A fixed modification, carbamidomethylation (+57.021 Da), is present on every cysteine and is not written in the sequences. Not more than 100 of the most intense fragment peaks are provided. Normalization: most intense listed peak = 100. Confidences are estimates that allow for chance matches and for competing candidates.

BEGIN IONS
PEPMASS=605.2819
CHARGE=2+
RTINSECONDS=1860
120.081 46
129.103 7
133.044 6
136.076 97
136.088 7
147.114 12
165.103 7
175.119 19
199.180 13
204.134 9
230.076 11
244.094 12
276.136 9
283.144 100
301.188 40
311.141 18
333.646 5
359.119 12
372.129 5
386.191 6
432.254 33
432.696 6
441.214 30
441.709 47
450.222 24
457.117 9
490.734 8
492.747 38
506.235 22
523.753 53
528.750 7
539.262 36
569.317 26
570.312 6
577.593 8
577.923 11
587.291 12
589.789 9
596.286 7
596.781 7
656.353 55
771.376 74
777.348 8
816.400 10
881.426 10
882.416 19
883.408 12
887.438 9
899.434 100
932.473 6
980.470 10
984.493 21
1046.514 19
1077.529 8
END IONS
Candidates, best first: {"YFQDSHGSIR": "99%"}
Calculated monoisotopic mass: 1208.5574 Da
Precursor error: -6.8 ppm
Intensity explained: 67%
Bond coverage: 7 of 9
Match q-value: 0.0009
Protein match: Fucose-specific lectin (fleA, Q2UNX8)
Location: 27-36
Observed mass: 1208.549 Da
Termini: one end was not made by the enzyme
Order taken from the database: G7-I9
Peak annotations: y8 (899.434) | a2 (283.144) | Y immonium (136.076) | y7 (771.376) | y6 (656.353) | y9(2+) (523.753) | y8-NH3(2+) (441.709) | F immonium (120.081) | y4 (432.254) | y8-H2O(2+) (441.214) | y5 (569.317) | y8(2+) (450.222) | y9 (1046.514) | y8-NH3 (882.416) | y1 (175.119) | b2 (311.141) | int(QD) (244.094) | y8-H2O (881.426) | int(FQ) (276.136) | precursor-NH3(2+) (596.781) | precursor-H2O(2+) (596.286) | y7(2+) (386.191)

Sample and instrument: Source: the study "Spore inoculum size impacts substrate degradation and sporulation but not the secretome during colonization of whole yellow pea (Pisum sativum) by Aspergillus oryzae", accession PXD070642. The study's record names Lathyrus oleraceus and Aspergillus oryzae RIB40. Recorded for this sample: material: aqueous extract of colonized pea; time: 7 days; medium: whole yellow pea (solid-state fermentation). Digestion enzyme: trypsin. These spectra were measured on Orbitrap Exploris 480.